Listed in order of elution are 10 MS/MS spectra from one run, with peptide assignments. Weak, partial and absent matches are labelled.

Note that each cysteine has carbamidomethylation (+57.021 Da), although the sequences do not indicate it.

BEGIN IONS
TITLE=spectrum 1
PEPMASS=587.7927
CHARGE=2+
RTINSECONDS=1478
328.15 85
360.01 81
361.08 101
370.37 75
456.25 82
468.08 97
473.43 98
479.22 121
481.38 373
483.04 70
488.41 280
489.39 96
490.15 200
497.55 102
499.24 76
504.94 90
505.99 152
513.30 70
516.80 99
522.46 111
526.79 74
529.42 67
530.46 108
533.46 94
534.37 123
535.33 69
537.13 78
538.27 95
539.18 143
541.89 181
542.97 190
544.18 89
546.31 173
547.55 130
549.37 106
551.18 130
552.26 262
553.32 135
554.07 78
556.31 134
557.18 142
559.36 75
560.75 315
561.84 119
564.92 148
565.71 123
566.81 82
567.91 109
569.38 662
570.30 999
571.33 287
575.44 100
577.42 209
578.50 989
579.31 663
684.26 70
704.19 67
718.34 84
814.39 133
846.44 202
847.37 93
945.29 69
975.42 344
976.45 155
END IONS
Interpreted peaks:
578.50,precursor-H2O^2+
975.42,y9
488.41,y9^2+
846.44,y8
490.15,y4
976.45,y9 13C
361.08,y3
847.37,y8 13C
328.15,b3
718.34,y6
456.25,b5
684.26,b7
Sequence: VVEGAEVEGER via the M+1 peak
ID confidence: 95%
Intensity explained: 24%; Residues whose order the peaks leave open: G4-A5, E6-V7, G9-R11

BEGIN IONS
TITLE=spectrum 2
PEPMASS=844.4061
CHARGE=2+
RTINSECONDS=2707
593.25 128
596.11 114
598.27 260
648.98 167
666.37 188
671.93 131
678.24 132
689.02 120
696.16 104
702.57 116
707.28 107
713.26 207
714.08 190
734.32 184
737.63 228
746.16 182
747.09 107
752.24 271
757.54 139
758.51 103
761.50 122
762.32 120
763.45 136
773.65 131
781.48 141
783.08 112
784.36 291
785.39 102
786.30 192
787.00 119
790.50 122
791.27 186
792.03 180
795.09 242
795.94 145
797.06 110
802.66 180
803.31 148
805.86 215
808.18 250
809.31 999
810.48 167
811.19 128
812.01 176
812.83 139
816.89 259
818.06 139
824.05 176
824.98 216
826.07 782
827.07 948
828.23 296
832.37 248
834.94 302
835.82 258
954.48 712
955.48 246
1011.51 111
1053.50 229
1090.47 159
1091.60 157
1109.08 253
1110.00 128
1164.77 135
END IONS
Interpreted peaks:
954.48,y8
834.94,precursor-H2O^2+
784.36,y6
598.27,y4
955.48,y8 13C
1053.50,y9
713.26,y5
791.27,b7
734.32,b6
648.98,y11^2+
1090.47,b10
785.39,y6 13C
Sequence: VYEDQVGLADWHQK
ID confidence: 99%
Precursor error: -1.5 ppm; Intensity explained: 22%; Specificity: one end was not made by the enzyme; Residues whose order the peaks leave open: V1-E3, D4-Q5, W11-K14

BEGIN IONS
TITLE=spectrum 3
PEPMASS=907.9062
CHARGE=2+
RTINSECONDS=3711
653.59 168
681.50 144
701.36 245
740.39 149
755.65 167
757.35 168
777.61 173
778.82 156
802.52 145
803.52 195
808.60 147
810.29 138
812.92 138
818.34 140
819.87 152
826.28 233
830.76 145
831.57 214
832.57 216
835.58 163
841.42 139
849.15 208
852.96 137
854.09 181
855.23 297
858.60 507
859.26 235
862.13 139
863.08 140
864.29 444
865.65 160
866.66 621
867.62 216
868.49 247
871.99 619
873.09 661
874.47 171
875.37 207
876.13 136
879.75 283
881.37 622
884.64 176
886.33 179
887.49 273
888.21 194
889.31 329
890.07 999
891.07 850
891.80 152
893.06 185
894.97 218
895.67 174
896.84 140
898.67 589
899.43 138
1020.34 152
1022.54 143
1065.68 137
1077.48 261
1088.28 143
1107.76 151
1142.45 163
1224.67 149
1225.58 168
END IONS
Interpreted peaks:
898.67,precursor-H2O^2+
864.29,y6
1077.48,y9
701.36,y5
1020.34,y8
1224.67,y10
Sequence: NSATSEFGGVYYFSER via the M+1 peak
ID confidence: 55%

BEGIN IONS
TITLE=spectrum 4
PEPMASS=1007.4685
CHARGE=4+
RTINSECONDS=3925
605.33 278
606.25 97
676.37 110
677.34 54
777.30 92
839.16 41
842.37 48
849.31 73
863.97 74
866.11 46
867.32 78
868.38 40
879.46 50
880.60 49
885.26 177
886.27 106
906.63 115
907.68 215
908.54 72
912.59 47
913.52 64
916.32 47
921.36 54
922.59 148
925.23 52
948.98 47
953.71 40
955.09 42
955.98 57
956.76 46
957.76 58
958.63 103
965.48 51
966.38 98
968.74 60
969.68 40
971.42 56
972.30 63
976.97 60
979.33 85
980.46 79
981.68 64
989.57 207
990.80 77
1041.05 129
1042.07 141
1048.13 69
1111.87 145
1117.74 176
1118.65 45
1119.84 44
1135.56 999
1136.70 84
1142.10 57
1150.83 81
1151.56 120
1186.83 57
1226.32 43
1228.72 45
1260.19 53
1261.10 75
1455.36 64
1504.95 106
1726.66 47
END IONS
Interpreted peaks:
605.33,y5
885.26,b8
922.59,y16^2+
906.63,y8
676.37,y6
886.27,b8 13C
606.25,y5 13C
777.30,y7
1150.83,y20^2+
867.32,b8-H2O
976.97,b19^2+
677.34,y6 13C
1726.66,b17
912.59,b18^2+
868.38,b8-H2O 13C
Sequence: EPEAEETVPAAEESDAAPEETEEKPEIVIETAPADFR via the M+1 peak
ID confidence: 90%
Intensity explained: 25%; Residues whose order the peaks leave open: E1-V8, P9-A17, E20-T21, E22-I29, P33-R37

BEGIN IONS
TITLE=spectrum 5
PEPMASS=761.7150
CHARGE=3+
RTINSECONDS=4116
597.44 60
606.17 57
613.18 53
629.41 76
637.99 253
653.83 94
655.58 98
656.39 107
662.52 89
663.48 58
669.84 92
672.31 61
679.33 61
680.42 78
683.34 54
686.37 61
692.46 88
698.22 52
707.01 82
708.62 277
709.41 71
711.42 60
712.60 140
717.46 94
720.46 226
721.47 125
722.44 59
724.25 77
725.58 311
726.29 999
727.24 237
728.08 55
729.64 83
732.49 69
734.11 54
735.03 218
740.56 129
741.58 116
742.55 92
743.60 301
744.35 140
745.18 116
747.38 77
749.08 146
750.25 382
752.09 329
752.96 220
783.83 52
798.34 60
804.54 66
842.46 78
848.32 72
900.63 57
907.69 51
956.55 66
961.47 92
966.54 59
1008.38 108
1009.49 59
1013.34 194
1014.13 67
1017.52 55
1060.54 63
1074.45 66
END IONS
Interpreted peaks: none made
Sequence: unidentified

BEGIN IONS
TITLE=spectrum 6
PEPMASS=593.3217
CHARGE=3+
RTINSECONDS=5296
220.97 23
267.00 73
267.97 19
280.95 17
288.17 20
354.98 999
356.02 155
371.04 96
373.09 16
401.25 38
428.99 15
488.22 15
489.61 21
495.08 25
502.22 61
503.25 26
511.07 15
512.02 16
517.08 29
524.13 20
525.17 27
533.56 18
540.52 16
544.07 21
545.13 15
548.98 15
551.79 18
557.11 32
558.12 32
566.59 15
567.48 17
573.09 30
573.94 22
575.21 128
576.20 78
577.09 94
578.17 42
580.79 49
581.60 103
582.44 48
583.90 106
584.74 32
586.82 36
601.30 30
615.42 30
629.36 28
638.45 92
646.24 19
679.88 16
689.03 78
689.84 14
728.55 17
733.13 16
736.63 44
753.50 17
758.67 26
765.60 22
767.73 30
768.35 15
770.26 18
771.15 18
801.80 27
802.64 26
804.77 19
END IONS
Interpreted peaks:
575.21,a6
581.60,b11^2+
638.45,b12^2+
502.22,y4
401.25,y3
615.42,y5
503.25,y4 13C
288.17,y2
Sequence: NETSGNFEVALLTILR via the M+1 peak
ID confidence: 90%
Intensity explained: 15%; Residues whose order the peaks leave open: N1-L11, L15-R16

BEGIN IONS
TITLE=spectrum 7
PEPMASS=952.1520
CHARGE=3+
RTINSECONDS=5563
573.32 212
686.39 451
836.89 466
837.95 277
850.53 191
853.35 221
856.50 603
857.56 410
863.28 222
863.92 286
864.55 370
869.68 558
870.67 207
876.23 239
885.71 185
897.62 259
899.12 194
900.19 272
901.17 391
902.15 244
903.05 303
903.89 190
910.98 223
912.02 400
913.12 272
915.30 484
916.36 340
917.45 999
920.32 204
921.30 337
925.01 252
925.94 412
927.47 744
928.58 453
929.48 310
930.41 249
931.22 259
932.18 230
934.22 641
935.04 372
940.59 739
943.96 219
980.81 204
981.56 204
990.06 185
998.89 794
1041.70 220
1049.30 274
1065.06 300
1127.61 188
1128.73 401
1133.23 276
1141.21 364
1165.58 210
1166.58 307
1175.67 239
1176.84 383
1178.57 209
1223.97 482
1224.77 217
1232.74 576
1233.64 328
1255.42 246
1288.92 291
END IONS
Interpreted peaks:
998.89,b18^2+
927.47,y9
856.50,y8
1232.74,b23^2+
928.58,y9 13C
686.39,y6
857.56,y8 13C
903.05,y16^2+
863.28,b15^2+
573.32,y5
1127.61,y11
990.06,b18-H2O^2+
Sequence: KAPYEDSSGIFWDNDSLAGLLALELK via the M+2 peak
ID confidence: 90%
Intensity explained: 24%; Residues whose order the peaks leave open: K1-I10, F11-D15, S16-L17, G19-L20, A22-L23, E24-K26

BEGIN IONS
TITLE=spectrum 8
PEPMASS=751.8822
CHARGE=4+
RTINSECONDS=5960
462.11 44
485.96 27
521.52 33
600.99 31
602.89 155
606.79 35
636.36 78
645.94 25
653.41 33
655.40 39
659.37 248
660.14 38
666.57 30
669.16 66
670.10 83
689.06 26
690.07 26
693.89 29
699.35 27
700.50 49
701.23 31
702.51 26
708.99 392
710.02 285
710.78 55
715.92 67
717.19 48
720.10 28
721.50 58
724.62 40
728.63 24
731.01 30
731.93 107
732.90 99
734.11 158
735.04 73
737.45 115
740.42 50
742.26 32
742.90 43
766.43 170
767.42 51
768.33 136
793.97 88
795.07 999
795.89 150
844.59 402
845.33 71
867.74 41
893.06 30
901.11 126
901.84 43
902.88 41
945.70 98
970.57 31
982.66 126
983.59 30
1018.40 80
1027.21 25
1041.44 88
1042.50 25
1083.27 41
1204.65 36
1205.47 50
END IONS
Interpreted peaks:
795.07,y14^2+
844.59,y15^2+
708.99,b14^2+
659.37,b13^2+
766.43,y13^2+
602.89,b12^2+
982.66,y17^2+
901.11,y16^2+
737.45,b15^2+
945.70,y26^3+
1041.44,b11
793.97,b16^2+
1018.40,y18^2+
1204.65,b12
970.57,b10
1042.50,b11 13C
Sequence: AVSALQEAAEAYLVGLFEDTNLCAIHAK
ID confidence: 90%
Precursor error: -0.5 ppm; Intensity explained: 54%; Specificity: one end was not made by the enzyme; Residues whose order the peaks leave open: A1-V2, S3-E10, F17-K28

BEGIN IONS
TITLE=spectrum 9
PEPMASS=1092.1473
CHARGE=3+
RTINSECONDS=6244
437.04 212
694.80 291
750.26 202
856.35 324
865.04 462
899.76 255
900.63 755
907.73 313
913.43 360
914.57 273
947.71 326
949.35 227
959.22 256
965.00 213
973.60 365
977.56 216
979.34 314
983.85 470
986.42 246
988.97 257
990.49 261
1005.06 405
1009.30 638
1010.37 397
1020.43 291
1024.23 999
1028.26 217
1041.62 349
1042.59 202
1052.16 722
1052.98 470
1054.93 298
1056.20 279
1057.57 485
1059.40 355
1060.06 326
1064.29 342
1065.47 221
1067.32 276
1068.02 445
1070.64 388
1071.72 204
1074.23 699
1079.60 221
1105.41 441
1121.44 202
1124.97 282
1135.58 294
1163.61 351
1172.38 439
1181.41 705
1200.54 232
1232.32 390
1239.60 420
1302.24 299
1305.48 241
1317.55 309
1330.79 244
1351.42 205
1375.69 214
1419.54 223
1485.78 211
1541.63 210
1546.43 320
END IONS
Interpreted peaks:
900.63,y16^2+
1181.41,b26^2+
865.04,y15^2+
913.43,y7
1060.06,y19^2+
1067.32,b24^2+
1305.48,b28^2+
1419.54,b30^2+
1079.60,y20-H2O^2+
965.00,b22^2+ or y17-H2O^2+
437.04,y3
Sequence: LASGGGPDGSPDSGGDFAGDNPFGDIFTDIFDR via the M+1 peak
ID confidence: 60%

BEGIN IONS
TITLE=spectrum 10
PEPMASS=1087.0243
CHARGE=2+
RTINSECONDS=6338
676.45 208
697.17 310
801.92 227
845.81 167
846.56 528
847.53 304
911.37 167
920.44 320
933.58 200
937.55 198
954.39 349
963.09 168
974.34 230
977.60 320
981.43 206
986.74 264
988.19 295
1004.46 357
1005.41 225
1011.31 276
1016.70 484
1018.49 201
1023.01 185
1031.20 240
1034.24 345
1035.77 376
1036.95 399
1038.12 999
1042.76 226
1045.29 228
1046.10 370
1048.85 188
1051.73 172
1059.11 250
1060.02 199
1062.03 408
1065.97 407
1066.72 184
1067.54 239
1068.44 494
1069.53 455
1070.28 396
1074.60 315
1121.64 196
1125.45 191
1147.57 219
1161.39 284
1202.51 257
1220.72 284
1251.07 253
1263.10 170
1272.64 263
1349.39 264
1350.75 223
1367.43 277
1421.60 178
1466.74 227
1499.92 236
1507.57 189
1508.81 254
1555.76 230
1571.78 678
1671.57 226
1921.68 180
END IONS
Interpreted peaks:
986.74,y17^2+
1202.51,y10
676.45,y6
1507.57,y13
Sequence: SISDVYSAFYEFSSLLESK via the M+1 peak
ID confidence: 40%

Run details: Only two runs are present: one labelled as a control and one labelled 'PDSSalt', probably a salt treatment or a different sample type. The proteins were cleaved with trypsin. The fragmentation method was CID. Fragment tolerance: 0.5 m/z.